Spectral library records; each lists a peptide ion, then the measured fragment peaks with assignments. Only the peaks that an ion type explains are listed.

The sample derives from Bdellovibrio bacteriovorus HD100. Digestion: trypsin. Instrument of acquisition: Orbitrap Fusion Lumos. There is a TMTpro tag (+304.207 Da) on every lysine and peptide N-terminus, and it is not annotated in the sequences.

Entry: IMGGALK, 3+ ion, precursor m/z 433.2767
305.214	13	tag ion
390.303	13	a1
418.298	33	b1
451.320	100	y1
549.339	7	b2
564.403	19	y2
606.361	12	b3
635.383	5	a4
663.382	56	b4
706.423	17	a5
734.419	29	b5
Probability correct: 99%

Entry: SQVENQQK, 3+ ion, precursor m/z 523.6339
226.082	13	internal EN-H2O
243.108	5	internal NQ
244.092	5	internal EN
281.679	7	y2-NH3^2
305.215	17	tag ion
392.246	26	b1
451.320	80	y1
492.311	11	a2
502.295	12	b2-H2O
520.305	100	b2
562.353	20	y2-NH3
579.379	33	y2
591.378	14	a3
602.347	6	b3-NH3
619.373	51	b3
690.411	8	y3-NH3
707.434	4	y3
720.422	6	a4
731.394	4	b4-NH3
748.415	37	b4
821.473	3	y4
862.458	10	b5
Probability correct: 99%

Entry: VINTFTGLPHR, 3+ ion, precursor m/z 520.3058
120.081	48	imm(F)
175.119	23	y1
205.119	8	y3^2
221.128	9	internal TF-CO
228.134	3	internal IN
235.119	11	internal PH
249.123	4	internal TF
295.150	6	y2-NH3
305.214	9	tag ion
312.177	6	y2
376.288	19	a1
392.203	24	y3-NH3
404.282	92	b1
409.230	66	y3
517.366	66	b2
522.312	9	y4
562.306	5	y5-NH3
579.335	59	y5
603.414	5	a3
631.409	72	b3
663.358	6	y6-NH3
680.382	100	y6
704.461	8	a4
714.446	22	b4-H2O
732.456	40	b4
809.438	5	y7-H2O
827.451	22	y7
879.520	3	b5
928.501	7	y8
1024.534	2	y9-H2O
1037.592	5	b7
1042.545	2	y9
Probability correct: 99%